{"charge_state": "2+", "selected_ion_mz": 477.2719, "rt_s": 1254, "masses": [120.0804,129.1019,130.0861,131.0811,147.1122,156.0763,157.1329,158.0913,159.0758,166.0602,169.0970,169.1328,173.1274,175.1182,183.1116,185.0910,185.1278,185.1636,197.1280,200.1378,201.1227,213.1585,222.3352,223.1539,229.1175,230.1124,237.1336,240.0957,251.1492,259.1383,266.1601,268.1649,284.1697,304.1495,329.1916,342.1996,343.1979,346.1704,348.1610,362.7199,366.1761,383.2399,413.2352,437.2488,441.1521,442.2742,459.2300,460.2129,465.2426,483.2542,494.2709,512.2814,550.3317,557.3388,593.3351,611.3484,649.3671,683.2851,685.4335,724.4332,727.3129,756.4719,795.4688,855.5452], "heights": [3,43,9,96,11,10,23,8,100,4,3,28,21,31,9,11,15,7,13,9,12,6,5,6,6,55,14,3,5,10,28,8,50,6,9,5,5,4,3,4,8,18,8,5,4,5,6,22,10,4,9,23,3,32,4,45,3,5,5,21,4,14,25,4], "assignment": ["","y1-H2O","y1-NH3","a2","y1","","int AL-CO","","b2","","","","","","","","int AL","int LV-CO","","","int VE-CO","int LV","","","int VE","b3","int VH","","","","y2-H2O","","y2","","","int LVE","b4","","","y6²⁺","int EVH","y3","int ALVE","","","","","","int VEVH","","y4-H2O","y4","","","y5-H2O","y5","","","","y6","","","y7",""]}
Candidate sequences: {"SAALVEVHK": "99%"}
Elemental formula: C42H72N12O13 | Precursor error: -5.2 ppm | Explained intensity: 67% | Cleavages seen: 7 of 8 | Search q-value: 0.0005 | From protein: Heat shock 70 kDa protein 4 (Hspa4, Q61316) | Taxon: Mus musculus | Specificity: one end was not made by the enzyme

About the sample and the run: Species sampled: Mus musculus. Sample conditions: material: male germ cells; fraction: fraction 5. Protein digestion was performed with trypsin. MS2 spectra: HCD, acquired on Q Exactive HF.